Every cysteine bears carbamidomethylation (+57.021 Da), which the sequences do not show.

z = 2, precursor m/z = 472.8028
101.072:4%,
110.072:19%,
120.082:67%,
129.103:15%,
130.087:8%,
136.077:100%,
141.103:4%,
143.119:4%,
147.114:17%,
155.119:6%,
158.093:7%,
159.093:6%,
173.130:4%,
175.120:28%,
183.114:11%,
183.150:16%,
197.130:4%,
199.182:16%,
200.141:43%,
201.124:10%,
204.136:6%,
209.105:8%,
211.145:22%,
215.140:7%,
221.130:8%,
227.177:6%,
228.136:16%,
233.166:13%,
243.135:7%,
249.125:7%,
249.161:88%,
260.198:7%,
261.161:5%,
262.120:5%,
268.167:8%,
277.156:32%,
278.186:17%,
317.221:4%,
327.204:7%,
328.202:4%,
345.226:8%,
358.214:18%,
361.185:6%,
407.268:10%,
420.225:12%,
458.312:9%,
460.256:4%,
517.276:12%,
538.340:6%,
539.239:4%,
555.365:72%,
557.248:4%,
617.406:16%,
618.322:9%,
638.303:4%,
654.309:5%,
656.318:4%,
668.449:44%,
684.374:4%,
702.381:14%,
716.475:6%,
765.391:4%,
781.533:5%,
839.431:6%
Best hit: YILPLGLR
Assignment confidence: 0.99
Formula: C46H77N11O10
Bonds covered: 6 of 7
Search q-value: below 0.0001
Protein's organism: Candida albicans
Precursor neutral mass: 943.591 Da
Interpreted peaks:
- immonium Y, 136.077
- y1-17, 158.093
- y1, 175.120
- LP-28 internal, 183.150
- IL-28 internal, 199.182
- LP internal, 211.145
- IL internal, 227.177
- a2, 249.161
- PLG internal, 268.167
- b2, 277.156
- y5^2+, 278.186
- y3-17, 328.202
- y3, 345.226
- y4, 458.312
- y5-17, 538.340
- y5, 555.365
- y6, 668.449
- y7, 781.533

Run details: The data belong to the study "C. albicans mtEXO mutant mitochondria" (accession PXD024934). The biological source of the sample is Candida albicans. Recorded for this sample: material: isolated mitochondria; extract: FASP trypsin digest. Peptides were produced with trypsin as the protease. How were the spectra acquired? On LTQ Orbitrap Elite, using HCD.